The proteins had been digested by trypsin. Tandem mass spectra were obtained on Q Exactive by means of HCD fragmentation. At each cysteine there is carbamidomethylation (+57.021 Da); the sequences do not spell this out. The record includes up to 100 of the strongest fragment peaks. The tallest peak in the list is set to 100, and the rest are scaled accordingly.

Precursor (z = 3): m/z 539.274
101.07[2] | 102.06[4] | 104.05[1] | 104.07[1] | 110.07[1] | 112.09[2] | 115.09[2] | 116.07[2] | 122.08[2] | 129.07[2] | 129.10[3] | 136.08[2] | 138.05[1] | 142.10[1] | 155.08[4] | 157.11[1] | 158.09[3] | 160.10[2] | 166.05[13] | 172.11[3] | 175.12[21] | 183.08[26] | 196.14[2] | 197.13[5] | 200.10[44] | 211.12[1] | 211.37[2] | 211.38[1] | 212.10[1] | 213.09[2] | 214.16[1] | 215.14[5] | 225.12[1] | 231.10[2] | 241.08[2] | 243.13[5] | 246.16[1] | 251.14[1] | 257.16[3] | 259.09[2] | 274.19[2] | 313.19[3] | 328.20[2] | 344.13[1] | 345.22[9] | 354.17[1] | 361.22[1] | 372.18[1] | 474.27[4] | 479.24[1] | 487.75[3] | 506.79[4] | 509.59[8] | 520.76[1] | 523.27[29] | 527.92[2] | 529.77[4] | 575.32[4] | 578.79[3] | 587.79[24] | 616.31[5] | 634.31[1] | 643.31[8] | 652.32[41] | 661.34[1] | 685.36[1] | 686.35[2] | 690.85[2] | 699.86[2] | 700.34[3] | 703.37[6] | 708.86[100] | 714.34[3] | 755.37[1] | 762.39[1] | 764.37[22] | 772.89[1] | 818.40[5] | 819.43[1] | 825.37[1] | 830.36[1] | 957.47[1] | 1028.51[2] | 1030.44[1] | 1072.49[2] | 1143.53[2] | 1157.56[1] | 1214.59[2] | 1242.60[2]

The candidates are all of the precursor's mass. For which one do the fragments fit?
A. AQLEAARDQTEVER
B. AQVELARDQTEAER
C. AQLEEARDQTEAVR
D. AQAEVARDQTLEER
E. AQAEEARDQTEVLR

Option C. Count the b and y ions that match: 7 for A, 4 for B, 15 for C, 4 for D and 4 for E.

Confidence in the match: 99%
Assignments: 175.12 = y1; 274.19 = y2; 345.22 = y3; 474.27 = y4; 575.32 = y5; 703.37 = y6; 818.40 = y7; 487.75 = y8²⁺; 523.27 = y9²⁺; 587.79 = y10²⁺; 652.32 = y11²⁺; 708.86 = y12²⁺; 772.89 = y13²⁺; 200.10 = b2; 313.19 = b3; 157.11 = y1-H2O; 158.09 = y1-NH3; 257.16 = y2-NH3; 328.20 = y3-NH3; 685.36 = y6-H2O; 686.35 = y6-NH3; 957.47 = y8-NH3; 479.24 = y8-NH3²⁺; 1028.51 = y9-NH3; 1157.56 = y10-NH3; 578.79 = y10-H2O²⁺; 643.31 = y11-H2O²⁺; 699.86 = y12-H2O²⁺; 700.34 = y12-NH3²⁺; 764.37 = y13-NH3²⁺; 183.08 = b2-NH3; 172.11 = a2; 213.09 = internal TE-H2O; 215.14 = internal LE-CO; 225.12 = internal LE-H2O; 231.10 = internal TE; 241.08 = internal EE-H2O; 243.13 = internal LE; 259.09 = internal EE; 354.17 = internal LEE-H2O; 372.18 = internal LEE; 101.07 = immonium Q; 102.06 = immonium E; 112.09 = immonium R-NH3